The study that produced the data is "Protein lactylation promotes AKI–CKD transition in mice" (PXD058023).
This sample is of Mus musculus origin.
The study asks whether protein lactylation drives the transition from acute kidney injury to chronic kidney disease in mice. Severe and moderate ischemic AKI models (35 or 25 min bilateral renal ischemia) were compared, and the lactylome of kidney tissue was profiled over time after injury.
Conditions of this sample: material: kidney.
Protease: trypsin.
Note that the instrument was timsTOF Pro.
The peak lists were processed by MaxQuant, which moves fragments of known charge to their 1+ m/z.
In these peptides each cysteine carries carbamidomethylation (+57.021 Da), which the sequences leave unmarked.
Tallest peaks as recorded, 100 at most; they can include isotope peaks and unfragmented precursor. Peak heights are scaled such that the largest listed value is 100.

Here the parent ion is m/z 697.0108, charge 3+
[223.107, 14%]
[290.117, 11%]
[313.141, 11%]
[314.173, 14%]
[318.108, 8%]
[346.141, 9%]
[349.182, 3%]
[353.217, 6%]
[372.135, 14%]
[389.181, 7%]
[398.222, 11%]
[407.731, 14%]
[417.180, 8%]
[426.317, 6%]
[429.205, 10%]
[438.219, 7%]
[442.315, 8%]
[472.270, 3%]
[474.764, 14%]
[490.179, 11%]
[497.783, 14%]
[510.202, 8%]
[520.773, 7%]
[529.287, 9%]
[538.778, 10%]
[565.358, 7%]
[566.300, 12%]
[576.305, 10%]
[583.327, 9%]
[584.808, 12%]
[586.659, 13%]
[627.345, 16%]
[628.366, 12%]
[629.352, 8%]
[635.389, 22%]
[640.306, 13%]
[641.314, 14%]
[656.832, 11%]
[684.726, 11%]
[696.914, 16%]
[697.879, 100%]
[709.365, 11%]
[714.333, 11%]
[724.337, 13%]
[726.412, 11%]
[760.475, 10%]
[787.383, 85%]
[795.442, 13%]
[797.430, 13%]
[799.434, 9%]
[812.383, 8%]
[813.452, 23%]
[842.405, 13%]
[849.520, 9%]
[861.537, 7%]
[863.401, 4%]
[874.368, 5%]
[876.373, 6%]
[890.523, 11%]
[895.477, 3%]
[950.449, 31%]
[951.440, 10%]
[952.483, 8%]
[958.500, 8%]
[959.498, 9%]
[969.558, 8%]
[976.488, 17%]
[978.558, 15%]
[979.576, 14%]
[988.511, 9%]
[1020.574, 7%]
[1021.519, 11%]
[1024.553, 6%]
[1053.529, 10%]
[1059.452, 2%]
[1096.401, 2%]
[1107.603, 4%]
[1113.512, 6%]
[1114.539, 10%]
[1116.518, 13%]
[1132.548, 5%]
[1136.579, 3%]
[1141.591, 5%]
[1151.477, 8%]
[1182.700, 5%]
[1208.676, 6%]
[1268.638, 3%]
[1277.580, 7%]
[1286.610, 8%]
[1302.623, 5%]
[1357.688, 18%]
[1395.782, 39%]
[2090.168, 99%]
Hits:
1. NAKDVVVSYYYFYQMAK - 99%
Formula: C99H141N21O27S | Monoisotopic mass: 2088.0026 Da | Precursor mass error: +3.8 ppm | Explained intensity: 22% | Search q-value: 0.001 | Protein match: Sulfotransferase 1 family member D1 (Sult1d1, Q3UZZ6) | Protein's organism: Mus musculus | Neutral mass: 2088.011 Da | Residues whose order the peaks leave open: N1-A2, K3-D4, Y13-K17
Fragment assignments:
mz,ion
314.173,b(6)^2
398.222,b(8)-18^2
429.205,b(4)
627.345,b(6)
640.306,y(5)
726.412,b(7)
787.383,y(6)
795.442,b(8)-18
813.452,b(8)
950.449,y(7)
952.483,y(15)^2
958.500,b(9)-18
959.498,b(9)-17
1113.512,y(8)
1302.623,b(11)